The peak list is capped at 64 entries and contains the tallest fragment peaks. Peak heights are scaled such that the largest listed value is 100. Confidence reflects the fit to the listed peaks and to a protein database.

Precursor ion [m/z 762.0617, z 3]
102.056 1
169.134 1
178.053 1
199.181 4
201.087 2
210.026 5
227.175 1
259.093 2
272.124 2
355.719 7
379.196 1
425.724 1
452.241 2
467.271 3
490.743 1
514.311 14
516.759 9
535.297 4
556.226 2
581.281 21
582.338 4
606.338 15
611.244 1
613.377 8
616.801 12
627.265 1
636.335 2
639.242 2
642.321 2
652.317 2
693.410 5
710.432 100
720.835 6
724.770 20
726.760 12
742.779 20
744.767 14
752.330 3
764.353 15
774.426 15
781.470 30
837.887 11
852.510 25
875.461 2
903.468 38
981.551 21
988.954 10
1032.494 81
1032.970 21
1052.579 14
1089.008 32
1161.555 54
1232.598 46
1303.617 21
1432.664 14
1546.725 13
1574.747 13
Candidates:
1. (pyro)-QAPVRAPAEEEAAEAAPVGGRPK: 0.99
Error: +1.1 ppm
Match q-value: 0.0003
Protein: Seipin (CHLRE_17g723850v5, A0A2K3CQH2)
Organism: Chlamydomonas reinhardtii
Precursor neutral mass: 2283.163 Da
Residues the ladder does not order: Q1-V4, P7-A8, G19-K23
Explained peaks:
y7	710.432
b11	1161.555
b12	1232.598
b9	903.468
y8	781.470
y9	852.510
y10	981.551
b13	1303.617
b11++	581.281
b6	606.338
b8	774.426
y5	514.311
y11	1052.579
b14	1432.664
b16	1574.747
b12++	616.801
b10++	516.759
y6	613.377
y7++	355.719
y7-NH3	693.410
b5	535.297
int. PVGGR	467.271
int. EE	259.093
int. EAA	272.124
int. AE	201.087
b13++	652.317
b9++	452.241
int. PAEEE	556.226
Imm-E	102.056
b4	379.196
int. PAEEEA	627.265

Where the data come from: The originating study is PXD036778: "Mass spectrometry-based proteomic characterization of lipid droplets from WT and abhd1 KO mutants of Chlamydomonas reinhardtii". The sample was sourced from Chlamydomonas reinhardtii. Sample details: material: isolated lipid droplets; treatment: nitrogen starvation; genotype: abhd1-1 knockout. Proteins were digested with trypsin. Acquired on Q Exactive HF.